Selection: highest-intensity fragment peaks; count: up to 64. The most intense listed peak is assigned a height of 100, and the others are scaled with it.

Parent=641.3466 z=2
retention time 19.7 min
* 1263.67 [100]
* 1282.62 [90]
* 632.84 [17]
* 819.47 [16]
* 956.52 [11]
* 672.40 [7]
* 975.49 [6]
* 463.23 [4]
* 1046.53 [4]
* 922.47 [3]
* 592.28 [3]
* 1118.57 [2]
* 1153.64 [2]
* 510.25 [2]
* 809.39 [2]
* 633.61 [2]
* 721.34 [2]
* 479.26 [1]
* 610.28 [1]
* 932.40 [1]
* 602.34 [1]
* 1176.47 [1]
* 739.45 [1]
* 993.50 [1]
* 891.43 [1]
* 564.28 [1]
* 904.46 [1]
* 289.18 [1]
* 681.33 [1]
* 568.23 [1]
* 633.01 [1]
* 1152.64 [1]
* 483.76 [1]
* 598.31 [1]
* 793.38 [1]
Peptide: EPVHFAGALAAAK, probability 0.99
Theoretical neutral mass: 1280.6877 Da | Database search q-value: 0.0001 | Source protein: Polyketide synthase (PDIGIT_LOCUS13722, A0A9W4USX0) | Species: Periconia digitata | Order not fixed by the main ion series: P2-V3, G7-A8, A11-K13
Fragment assignments:
632.84,parent-NH3(2+)
819.47,y9
956.52,y10
672.40,y8
975.49,b10-H2O
463.23,b4
1046.53,b11-H2O
922.47,b9
592.28,b5-H2O
809.39,b8
610.28,b5
993.50,b10
904.46,b9-H2O
289.18,y3
681.33,b6
1152.64,y12

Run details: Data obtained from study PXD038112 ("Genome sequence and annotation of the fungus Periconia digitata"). The sample was prepared from Periconia digitata. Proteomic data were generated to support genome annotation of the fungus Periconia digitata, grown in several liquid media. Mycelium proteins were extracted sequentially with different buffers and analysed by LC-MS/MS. Conditions of this sample: strain: Y3 (CNCM I-4278); material: mycelium. Proteins were subjected to digestion with trypsin. Instrument: timsTOF Pro.